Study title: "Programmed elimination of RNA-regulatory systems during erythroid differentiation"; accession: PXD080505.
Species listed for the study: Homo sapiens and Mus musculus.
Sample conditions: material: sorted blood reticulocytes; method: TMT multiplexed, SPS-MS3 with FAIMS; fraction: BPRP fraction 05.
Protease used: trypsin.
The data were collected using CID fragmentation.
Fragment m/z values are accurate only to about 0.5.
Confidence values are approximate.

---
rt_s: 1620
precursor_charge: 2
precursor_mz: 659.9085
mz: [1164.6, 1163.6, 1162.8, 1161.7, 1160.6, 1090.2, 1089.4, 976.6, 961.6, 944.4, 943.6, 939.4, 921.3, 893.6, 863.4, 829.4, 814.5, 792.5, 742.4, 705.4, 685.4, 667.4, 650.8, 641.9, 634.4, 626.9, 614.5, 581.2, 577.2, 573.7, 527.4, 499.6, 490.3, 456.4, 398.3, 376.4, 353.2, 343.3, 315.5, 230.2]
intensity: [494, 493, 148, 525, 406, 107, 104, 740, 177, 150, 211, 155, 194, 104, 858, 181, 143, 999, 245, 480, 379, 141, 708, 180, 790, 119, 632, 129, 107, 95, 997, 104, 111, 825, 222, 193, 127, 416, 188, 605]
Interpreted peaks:
ion	m/z
y6	792.5
b3	527.4
y7	863.4
b2	456.4
y4	634.4
y8	976.6
precursor-H2O++	650.8
b4	614.5
y5	705.4
b1	343.3
b5	685.4
b6	742.4
b8	943.6
y1	376.4
b7	829.4
y5++	353.2
y2	490.3
Suggested sequence: (+229.16)-LLASAGSNK(+229.16)
Estimated probability: 99%
Modifications: a TMT 6/10/11-plex tag on the N-terminus and a TMT 6/10/11-plex tag on K9
Precursor mass error: +0.2 ppm
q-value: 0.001
Measured neutral mass: 1317.802 Da
Stretches of unproven order: none